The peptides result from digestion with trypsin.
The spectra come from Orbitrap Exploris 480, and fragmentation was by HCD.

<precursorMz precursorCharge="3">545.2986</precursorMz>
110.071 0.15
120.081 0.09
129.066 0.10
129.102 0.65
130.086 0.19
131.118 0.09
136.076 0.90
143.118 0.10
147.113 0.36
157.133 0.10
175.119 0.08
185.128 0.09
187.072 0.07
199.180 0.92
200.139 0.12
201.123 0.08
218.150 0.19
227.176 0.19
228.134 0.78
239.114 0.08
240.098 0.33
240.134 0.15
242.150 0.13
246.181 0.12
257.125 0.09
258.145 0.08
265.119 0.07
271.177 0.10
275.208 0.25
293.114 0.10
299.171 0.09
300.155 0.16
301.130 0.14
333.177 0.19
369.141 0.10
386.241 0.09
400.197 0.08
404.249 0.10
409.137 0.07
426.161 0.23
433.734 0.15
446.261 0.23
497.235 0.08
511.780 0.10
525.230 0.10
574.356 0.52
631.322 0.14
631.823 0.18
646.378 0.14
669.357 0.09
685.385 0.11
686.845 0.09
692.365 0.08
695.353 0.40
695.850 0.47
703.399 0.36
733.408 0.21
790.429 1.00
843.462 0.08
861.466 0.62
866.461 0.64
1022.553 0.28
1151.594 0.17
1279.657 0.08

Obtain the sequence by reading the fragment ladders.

Precursor neutral mass is 1632.874 Da (m/z 545.2986, charge state 3+).

Here is the y series, read from the C-terminus and starting from water plus a proton (19.018):
y1 147.113: +128.095 = K
y2 275.208: +128.095 = K
y3 404.249: +129.041 = E
y5 574.356: +170.107 = possibly A + V, or G + L/I
y6 703.399: +129.043 = E
y7 866.461: +163.062 = Y
y? 1022.553: +156.092 = possibly R, or G + V
y? 1151.594: +129.041 = E
y? 1279.657: +128.063 = Q
Subtract the last y ion from the whole peptide (MH+): 354.22 = a gap (residues unknown)

From the N-terminus, the b series, with one proton (1.007) as its origin:
b2 227.176: +226.169 = perhaps L/I + L/I
b? 669.357: +442.181 = a gap (residues unknown)

From b 227.176, y 1279.657 and the neutral mass: 128.06 = Q
From b 669.357, y 1022.553 and the neutral mass: 57.02 = G
From b 669.357, y 866.461 and the neutral mass: 99.07 = V

Together the steps give [226.169]QQEGVYE[170.107]EKK, with each open stretch written as its mass.

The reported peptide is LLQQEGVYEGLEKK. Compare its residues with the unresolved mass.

LL weighs 226.168, for the gap of 226.169.
GL weighs 170.106, for the gap of 170.107.
The peptide's calculated mass is 1632.872 Da.

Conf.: 99%
Marked peaks: y1-H2O (129.102); y1-NH3 (130.086); imm(Y) (136.076); y1 (147.113); internal-EG (187.072); a2 (199.180); b2 (227.176); internal-EK-H2O (240.134); internal-LQ (242.150); internal-QQ (257.125); internal-EK (258.145); internal-YE-CO (265.119); y2 (275.208); internal-YE (293.114); internal-EGL (300.155); y3-H2O (386.241); y3 (404.249); y7++ (433.734); y9++ (511.780); y5 (574.356); y11-H2O++ (631.322); y11-NH3++ (631.823); b6 (669.357); y6-H2O (685.385); y12-H2O++ (695.353); y12-NH3++ (695.850); y6 (703.399); y7 (866.461); y9 (1022.553); y10 (1151.594); y11 (1279.657)
Another precursor seems to contribute: GGLAGSTVLDAK, 2+, precursor 544.80. Ions: y2 (218.150); b3 (228.134); b4 (299.171); y3 (333.177); y4 (446.261); y6 (646.378); y7 (733.408); y8 (790.429); y9 (861.466)